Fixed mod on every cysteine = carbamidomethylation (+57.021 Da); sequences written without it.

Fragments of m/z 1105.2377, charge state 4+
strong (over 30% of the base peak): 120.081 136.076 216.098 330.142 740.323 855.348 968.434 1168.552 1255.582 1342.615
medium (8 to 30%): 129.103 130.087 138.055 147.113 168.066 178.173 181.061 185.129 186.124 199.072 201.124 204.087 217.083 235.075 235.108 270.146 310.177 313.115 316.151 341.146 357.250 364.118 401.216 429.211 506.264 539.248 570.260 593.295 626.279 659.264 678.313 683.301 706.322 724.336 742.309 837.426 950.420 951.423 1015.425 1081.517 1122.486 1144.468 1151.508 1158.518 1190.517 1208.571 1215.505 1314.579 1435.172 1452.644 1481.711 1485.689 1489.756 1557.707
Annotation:
147.113 y1
570.260 y4
742.309 y6
1015.425 y8
1144.468 y9
1215.505 y10
1314.579 y11
1190.517 y21^2
216.098 b2
330.142 b3
429.211 b4
129.103 y1-H2O
130.087 y1-NH3
506.264 y4-CH4SO
678.313 y6-CH4SO
951.423 y8-CH4SO
1158.518 y21-CH4SO^2
199.072 b2-NH3
313.115 b3-NH3
1151.508 b21-H2O^2
401.216 a4
316.151 int(SEV)
341.146 int(PEN)
364.118 int(SM(+15.99)E)
120.081 imm. F
136.076 imm. Y
Putative IDs:
* SQNVSM(+15.99)ESEVYDTPENIVHGSGSQLFDHVAECLGDFM(+15.99)EK (probable)
Molecular formula: C186H281N49O70S3
Precursor error: +2.7 ppm
Bonds covered: 11 of 38
Protein: Hexokinase-1 (Hk1, P17710)
Protein positions: 158-196
Organism: Mus musculus
Neutral mass: 4416.922 Da
Order taken from the database: S1-Q2, S5-V18, H19-H28, C32-L33, G34-D35, F36-E38
Likely also present: LAYSSAMLSSAESSLDFSQSSSLLNGGSGGDYK (3+, m/z 1106.18): b2 185.129, y2 310.177, y5 539.248, b6 593.295, y6 626.279, y7 683.301, b7 724.336, y8 740.323

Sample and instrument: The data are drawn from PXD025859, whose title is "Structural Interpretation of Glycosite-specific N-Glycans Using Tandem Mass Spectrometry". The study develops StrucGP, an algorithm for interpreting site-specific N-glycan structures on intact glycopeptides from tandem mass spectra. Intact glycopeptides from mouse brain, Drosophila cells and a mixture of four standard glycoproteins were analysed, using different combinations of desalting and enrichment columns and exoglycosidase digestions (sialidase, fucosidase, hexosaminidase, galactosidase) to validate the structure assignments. Sample conditions: organism: Mus musculus; material: brain; treatment: hexosaminidase. The digestion used trypsin. Spectra were acquired by HCD fragmentation; the instrument was Orbitrap Fusion Lumos.